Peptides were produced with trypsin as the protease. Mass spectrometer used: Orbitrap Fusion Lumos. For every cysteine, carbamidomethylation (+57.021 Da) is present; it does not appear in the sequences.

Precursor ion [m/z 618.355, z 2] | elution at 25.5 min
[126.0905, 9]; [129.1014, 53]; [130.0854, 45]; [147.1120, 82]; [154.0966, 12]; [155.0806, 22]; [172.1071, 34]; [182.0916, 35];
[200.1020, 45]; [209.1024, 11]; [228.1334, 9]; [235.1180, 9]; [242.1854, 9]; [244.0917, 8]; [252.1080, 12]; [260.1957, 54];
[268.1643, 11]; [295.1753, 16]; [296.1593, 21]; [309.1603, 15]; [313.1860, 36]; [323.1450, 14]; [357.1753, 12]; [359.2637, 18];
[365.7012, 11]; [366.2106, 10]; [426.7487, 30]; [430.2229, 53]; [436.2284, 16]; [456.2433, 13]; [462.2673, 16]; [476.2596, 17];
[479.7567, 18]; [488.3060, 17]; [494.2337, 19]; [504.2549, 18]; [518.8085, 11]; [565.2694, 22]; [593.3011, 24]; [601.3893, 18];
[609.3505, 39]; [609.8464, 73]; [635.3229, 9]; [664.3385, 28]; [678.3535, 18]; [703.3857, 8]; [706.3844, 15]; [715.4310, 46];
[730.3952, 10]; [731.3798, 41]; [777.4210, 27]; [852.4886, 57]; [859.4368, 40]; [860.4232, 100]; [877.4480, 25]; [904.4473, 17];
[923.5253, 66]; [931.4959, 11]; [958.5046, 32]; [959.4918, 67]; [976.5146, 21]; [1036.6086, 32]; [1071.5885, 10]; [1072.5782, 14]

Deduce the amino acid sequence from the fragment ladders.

From precursor m/z 618.355 and charge 2+, the neutral mass comes to 1234.695 Da.

y ladder from the C-terminus, baseline water + proton = 19.018:
y1 147.1120: +128.0942 = K
y2 260.1957: +113.0837 = L/I
y3 359.2637: +99.0680 = V
y4 488.3060: +129.0423 = E
y5 601.3893: +113.0833 = L/I
y6 715.4310: +114.0417 = N
y7 852.4886: +137.0576 = H
y8 923.5253: +71.0367 = A
y9 1036.6086: +113.0833 = L/I
Subtract the last y ion from the whole peptide (MH+): 199.09 = possibly A + Q

b series, read from the N-terminus, beginning at a proton (1.007):
b2 200.1020: +199.0947 = possibly A + Q
b3 313.1860: +113.0840 = L/I
b ion 635.3229: +322.1369 = a gap that this step does not resolve
b ion 877.4480: +242.1251 = possibly E + L/I, or K + N
b ion 976.5146: +99.0666 = V
The last b ion falls 241.18 short of MH+ minus water, which corresponds to possibly K + L/I

So far the sequence reads [199.0947 Da]LAHNLEVLK, with masses in place of the unread parts. L stands for leucine or isoleucine, which have the same mass.

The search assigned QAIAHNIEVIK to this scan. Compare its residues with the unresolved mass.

QA accounts for the 199.0947 gap (calc. 199.096).
The peptide's calculated mass is 1234.703 Da.

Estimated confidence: almost certain
Annotation: 860.4232 is b8-NH3 | 147.1120 is y1 | 609.8464 is prec-NH3++ | 959.4918 is b9-NH3 | 923.5253 is y8 | 852.4886 is y7 | 260.1957 is y2 | 430.2229 is b8-H2O++ | 129.1014 is y1-H2O | 715.4310 is y6 | 200.1020 is b2 | 130.0854 is y1-NH3 | 731.3798 is b7-NH3 | 859.4368 is b8-H2O | 609.3505 is prec-H2O++ | 313.1860 is b3 | 182.0916 is b2-H2O | 172.1071 is a2 | 958.5046 is b9-H2O | 1036.6086 is y9 | 426.7487 is y7++ | 877.4480 is b8 | 976.5146 is b9 | 296.1593 is b3-NH3 | 494.2337 is int(HNIE) | 479.7567 is b9-H2O++ | 504.2549 is b5-NH3 | 601.3893 is y5 | 359.2637 is y3 | 488.3060 is y4 | 295.1753 is b3-H2O | 462.2673 is y8++ | 436.2284 is int(IAHN) | 309.1603 is b6-H2O++ | 1072.5782 is b10-NH3 | 323.1450 is int(AHN) | 456.2433 is int(NIEV) | 357.1753 is int(NIE) | 252.1080 is int(HN) | 209.1024 is int(AH) | 365.7012 is b7-H2O++ | 518.8085 is y9++ | 1071.5885 is b10-H2O | 730.3952 is b7-H2O | 366.2106 is b4-H2O | 242.1854 is y2-H2O | 228.1334 is int(NI) | 635.3229 is b6